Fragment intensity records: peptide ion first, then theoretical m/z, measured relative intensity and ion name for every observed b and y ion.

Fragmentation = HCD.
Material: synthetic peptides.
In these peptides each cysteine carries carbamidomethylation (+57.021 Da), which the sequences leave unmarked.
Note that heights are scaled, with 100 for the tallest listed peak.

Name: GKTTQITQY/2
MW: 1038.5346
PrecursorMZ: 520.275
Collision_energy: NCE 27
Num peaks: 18
182.0812 100 y1+
186.1237 26 b2+
258.6425 2 b5++
287.1714 6 b3+
310.1397 37 y2+
315.1845 4 b6++
365.7083 17 b7++
388.2191 12 b4+
411.1874 39 y3+
429.7376 6 b8++
516.2776 44 b5+
524.2715 11 y4+
629.3617 88 b6+
652.3301 6 y5+
730.4094 49 b7+
753.3777 2 y6+
854.4254 2 y7+
858.4680 65 b8+

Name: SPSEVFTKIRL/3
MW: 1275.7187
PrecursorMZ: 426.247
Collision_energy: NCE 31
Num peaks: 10
132.1019 22 y1+
185.0921 43 b2+
389.2527 40 y6++
401.2871 47 y3+
438.7869 44 y7++
529.3820 38 y4+
546.8242 89 y9++
630.4297 83 y5+
777.4981 100 y6+
876.5665 24 y7+

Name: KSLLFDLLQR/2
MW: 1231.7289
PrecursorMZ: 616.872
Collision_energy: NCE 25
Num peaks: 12
175.1190 26 y1+
216.1343 19 b2+
329.2183 13 b3+
416.2616 12 y3+
442.3024 30 b4+
529.3456 27 y4+
644.3726 32 y5+
704.3978 30 b6+
791.4410 72 y6+
904.5251 45 y7+
1017.6091 35 y8+
1104.6411 100 y9+

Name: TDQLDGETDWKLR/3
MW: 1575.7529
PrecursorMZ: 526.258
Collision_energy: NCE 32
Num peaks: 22
175.1190 21 y1+
217.0819 47 b2+
288.2030 26 y2+
301.6923 21 y4++
345.1405 25 b3+
359.2057 4 y5++
409.7296 22 y6++
416.2980 26 y3+
458.2245 4 b4+
474.2509 8 y7++
502.7616 75 y8++
560.2751 100 y9++
602.3773 46 y4+
616.8171 55 y10++
680.8464 11 y11++
717.4042 32 y5+
738.3599 13 y12++
818.4519 49 y6+
947.4945 7 y7+
1004.5160 30 y8+
1119.5430 39 y9+
1232.6270 8 y10+

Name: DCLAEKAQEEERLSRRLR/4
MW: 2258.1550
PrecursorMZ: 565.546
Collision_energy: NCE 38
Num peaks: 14
175.1190 91 y1+
276.0649 60 b2+
288.2030 11 y2+
362.5599 8 y8+++
389.1489 8 b3+
478.8148 5 y7++
514.9535 13 y12+++
543.3362 5 y8++
557.6518 35 y13+++
600.6660 33 y14+++
624.3450 100 y15+++
662.0397 42 y16+++
715.3833 6 y17+++
771.9266 13 y12++

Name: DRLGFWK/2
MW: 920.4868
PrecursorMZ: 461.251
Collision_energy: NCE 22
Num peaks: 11
147.1128 42 y1+
272.1353 5 b2+
333.1921 13 y2+
385.2194 2 b3+
388.1979 3 b6++
403.7372 100 y6++
442.2408 2 b4+
537.2820 3 y4+
589.3093 40 b5+
650.3661 7 y5+
775.3886 74 b6+

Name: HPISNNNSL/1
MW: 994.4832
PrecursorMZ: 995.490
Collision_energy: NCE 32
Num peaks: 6
235.1190 100 b2+
348.2030 55 b3+
435.2350 17 b4+
663.3209 14 b6+
858.4316 65 y8+
864.3959 26 b8+

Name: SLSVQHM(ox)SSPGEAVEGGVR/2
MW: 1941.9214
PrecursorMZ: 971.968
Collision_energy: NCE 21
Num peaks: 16
175.1190 22 y1+
388.2303 42 y4+
652.3413 40 b6+
687.3784 32 y7+
714.8304 66 y14++
778.8597 56 y15++
799.3767 29 b7+
871.9100 100 y17++
886.4088 38 b8+
973.4407 83 b9+
1057.5272 47 y11+
1144.5593 46 y12+
1291.5947 38 y13+
1428.6536 34 y14+
1555.7057 46 b15+
1556.7122 39 y15+

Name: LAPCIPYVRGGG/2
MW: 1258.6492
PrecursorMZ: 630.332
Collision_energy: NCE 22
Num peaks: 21
133.0608 1 y2+
185.1284 2 b2+
282.1812 1 b3+
346.1833 1 y4+
409.7296 1 y8++
442.2119 1 b4+
445.2518 1 y5+
535.7944 1 b9++
538.2713 100 y10++
555.2960 4 b5+
573.7899 2 y11++
592.8159 1 b11++
608.3151 1 y6+
652.3487 1 b6+
705.3679 13 y7+
815.4120 1 b7+
818.4519 2 y8+
914.4804 1 b8+
978.4825 1 y9+
1075.5353 4 y10+
1146.5724 1 y11+